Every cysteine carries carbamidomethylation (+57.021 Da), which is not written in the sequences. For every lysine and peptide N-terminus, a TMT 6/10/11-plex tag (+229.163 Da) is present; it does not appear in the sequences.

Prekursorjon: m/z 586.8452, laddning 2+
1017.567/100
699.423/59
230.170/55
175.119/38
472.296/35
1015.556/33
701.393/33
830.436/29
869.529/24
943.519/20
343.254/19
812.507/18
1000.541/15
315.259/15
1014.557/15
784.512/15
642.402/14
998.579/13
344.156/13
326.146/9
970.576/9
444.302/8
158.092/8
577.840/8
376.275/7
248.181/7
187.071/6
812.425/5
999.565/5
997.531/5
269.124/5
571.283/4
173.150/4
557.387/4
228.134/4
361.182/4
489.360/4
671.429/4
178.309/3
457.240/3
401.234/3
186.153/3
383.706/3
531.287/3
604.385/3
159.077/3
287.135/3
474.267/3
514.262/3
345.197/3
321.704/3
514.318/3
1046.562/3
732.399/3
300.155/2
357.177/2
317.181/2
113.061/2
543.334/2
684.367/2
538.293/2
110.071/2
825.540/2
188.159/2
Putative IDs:
#1 LELGGLGER: tentative
#2 IELGGLGER: tentative
Mass alone cannot separate the I and L versions.
Measured neutral mass: 1171.676 Da
Identified fragments for the leading candidate:
158.092	y1-NH3
159.077	int. GE-CO
175.119	y1
187.071	int. GE
228.134	int. LGG
230.170	whole tag
287.135	y2-NH3
300.155	int. ELG
315.259	a1
343.254	b1
344.156	y3-NH3
357.177	int. ELGG
361.182	y3
444.302	a2
457.240	y4-NH3
472.296	b2
474.267	y4
514.262	y5-NH3
531.287	y5
557.387	a3
571.283	y6-NH3
577.840	parent-H2O++
642.402	b4
671.429	a5
684.367	y7-NH3
699.423	b5
701.393	y7
784.512	a6
812.425	y8-H2O
812.507	b6
830.436	y8
869.529	b7
970.576	a8
998.579	b8

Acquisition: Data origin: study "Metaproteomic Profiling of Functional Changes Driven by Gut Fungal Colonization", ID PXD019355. Source organism: Mus musculus. The sample: material: jejunal tissue. Proteolysis: trypsin. Instrument: Orbitrap Fusion Lumos; fragmentation: HCD.